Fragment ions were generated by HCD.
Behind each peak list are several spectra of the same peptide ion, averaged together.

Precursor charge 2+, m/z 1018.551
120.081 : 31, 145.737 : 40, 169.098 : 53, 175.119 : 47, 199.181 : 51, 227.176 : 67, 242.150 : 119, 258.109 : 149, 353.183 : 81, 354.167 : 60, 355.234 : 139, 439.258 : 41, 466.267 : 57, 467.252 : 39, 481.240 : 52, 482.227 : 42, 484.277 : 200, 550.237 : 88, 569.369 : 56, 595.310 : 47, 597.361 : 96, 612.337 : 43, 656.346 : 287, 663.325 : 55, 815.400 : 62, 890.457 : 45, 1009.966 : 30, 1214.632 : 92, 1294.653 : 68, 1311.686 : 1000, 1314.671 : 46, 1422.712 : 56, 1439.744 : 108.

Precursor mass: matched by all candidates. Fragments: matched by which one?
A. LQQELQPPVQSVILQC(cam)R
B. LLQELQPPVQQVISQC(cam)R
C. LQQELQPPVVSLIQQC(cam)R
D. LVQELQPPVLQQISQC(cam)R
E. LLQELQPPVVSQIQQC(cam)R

Option B: LLQELQPPVQQVISQC(cam)R.

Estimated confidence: 99%
Labelled peaks:
175.119,y1
550.237,y4
663.325,y5
890.457,y7
1214.632,y10
1311.686,y11
656.346,y11^2+
1439.744,y12
227.176,b2
355.234,b3
484.277,b4
597.361,b5
1294.653,y11-17
1422.712,y12-17
466.267,b4-18
467.252,b4-17
199.181,a2
569.369,a5
242.150,internal-LQ
258.109,internal-QE